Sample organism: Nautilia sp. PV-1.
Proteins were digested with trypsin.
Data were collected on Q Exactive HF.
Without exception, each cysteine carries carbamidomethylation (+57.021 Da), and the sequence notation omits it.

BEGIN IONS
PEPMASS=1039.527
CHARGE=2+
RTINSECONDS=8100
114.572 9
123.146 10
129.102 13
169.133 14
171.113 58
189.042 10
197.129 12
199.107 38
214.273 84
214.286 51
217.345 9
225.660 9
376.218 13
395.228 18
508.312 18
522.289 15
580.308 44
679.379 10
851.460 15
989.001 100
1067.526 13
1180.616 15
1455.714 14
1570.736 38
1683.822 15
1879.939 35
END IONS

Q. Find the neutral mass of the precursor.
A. Taking the proton mass 1.00728 off the m/z and then multiplying by 2 gives 2077.039 Da.

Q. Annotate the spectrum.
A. [(376.218, "y3"), (580.308, "y5"), (679.379, "y6"), (851.460, "y8"), (1067.526, "y10"), (1180.616, "y11"), (1455.714, "y14"), (1570.736, "y15"), (1683.822, "y16"), (1879.939, "y18"), (989.001, "y19^2+"), (199.107, "b2"), (395.228, "b4"), (508.312, "b5"), (129.102, "y1-18"), (171.113, "a2"), (169.133, "int. PV-28"), (197.129, "int. PV"), (522.289, "int. PPVLD")]

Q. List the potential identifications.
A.
1. TPPVLDGSMITDATVGFTQK | 0.99

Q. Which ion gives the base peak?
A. The identity of the m/z 989.001 peak is y19^2+: the last 19 residues (PPVLDGSMITDATVGFTQK), charge 2+.

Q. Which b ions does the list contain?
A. b2, b4 and b5.